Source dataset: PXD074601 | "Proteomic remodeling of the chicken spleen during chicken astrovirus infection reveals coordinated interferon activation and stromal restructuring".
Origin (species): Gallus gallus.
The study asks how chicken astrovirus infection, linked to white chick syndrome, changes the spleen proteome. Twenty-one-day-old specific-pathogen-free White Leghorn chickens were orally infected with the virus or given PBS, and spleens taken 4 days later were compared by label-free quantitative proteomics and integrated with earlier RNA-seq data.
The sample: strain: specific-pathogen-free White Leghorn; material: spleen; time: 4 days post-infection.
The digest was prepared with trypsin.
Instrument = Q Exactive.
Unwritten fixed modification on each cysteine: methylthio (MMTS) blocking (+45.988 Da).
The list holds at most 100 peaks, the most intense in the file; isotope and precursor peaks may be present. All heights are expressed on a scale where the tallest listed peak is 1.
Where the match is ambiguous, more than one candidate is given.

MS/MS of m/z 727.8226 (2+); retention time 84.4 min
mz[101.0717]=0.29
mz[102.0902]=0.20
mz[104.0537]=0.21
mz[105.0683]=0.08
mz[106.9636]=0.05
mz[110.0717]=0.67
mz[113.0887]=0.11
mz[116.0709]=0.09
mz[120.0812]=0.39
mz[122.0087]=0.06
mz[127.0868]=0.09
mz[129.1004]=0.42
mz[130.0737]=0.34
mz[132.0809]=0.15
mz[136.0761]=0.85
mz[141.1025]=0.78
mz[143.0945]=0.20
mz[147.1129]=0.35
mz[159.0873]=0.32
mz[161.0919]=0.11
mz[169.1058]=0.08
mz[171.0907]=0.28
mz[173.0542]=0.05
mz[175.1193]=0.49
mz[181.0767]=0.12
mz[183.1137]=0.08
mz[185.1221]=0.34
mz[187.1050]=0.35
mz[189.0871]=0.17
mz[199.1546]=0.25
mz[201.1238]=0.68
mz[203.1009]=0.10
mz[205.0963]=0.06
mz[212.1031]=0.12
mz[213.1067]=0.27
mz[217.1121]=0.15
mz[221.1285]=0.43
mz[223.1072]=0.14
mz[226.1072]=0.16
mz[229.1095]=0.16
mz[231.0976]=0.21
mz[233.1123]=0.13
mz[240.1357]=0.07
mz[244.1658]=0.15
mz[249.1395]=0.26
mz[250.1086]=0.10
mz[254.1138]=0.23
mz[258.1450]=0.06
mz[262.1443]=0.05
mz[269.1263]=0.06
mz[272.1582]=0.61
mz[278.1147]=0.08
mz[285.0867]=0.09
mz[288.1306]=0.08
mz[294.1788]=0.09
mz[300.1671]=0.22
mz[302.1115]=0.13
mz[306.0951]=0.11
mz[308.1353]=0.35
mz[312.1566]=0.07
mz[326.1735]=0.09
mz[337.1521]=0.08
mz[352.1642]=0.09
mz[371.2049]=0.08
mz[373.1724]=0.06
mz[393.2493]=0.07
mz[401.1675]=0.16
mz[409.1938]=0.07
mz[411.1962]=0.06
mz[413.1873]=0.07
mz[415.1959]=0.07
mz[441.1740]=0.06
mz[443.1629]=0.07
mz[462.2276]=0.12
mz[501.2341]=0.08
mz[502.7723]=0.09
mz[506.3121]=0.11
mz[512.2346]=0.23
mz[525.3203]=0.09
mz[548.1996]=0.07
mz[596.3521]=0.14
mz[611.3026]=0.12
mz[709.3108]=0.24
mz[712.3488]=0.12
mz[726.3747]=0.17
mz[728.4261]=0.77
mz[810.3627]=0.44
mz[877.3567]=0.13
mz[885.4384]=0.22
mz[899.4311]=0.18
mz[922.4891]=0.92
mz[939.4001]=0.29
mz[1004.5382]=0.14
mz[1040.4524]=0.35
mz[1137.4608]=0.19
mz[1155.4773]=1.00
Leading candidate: LWDTETGQCISR (prob. 99%)
Mass error: -1.6 ppm
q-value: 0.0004
Observed mass: 1453.631 Da
Order not fixed by the main ion series: L1-W2, G7-S11
Fragment ions: {"101.0717": "immonium Q", "175.1193": "y1", "300.1671": "b2", "415.1959": "b3", "709.3108": "y6", "810.3627": "y7", "939.4001": "y8", "1040.4524": "y9", "1137.4608": "y10-H2O", "1155.4773": "y10"}